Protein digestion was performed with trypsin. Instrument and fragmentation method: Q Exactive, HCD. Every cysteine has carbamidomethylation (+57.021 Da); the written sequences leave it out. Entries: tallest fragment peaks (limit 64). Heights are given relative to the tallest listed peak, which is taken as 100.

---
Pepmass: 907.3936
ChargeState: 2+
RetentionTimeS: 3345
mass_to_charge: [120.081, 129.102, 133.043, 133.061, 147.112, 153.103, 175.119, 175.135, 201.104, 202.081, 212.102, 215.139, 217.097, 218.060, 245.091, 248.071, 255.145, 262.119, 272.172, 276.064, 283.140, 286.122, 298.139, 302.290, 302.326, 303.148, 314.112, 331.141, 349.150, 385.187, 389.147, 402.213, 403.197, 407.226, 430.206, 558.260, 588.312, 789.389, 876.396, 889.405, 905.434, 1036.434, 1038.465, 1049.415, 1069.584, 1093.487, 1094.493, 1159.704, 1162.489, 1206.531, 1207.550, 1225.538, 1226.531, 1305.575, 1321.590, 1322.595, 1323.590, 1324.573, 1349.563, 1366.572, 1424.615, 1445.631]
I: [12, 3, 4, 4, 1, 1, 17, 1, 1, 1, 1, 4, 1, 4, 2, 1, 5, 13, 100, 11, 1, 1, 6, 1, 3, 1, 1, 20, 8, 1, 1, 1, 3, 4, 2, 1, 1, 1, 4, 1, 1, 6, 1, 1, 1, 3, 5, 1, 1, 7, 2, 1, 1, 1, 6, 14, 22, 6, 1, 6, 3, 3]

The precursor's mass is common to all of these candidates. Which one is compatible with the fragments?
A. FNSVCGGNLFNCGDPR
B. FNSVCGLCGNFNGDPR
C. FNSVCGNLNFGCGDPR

Answer: B

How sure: 0.99
Annotation:
| m/z | ion |
|---|---|
| 120.081 | imm. F |
| 133.043 | imm. C(cam) |
| 175.119 | y(1) |
| 202.081 | internal NS |
| 218.060 | internal CG |
| 245.091 | b(2)-NH3 |
| 255.145 | y(2)-NH3 |
| 262.119 | b(2) |
| 272.172 | y(2) |
| 331.141 | b(3)-H2O |
| 349.150 | b(3) |
| 430.206 | b(4)-H2O |
| 558.260 | y(5) |
| 876.396 | y(8) |
| 1036.434 | y(9) |
| 1206.531 | y(11) |
| 1366.572 | y(12) |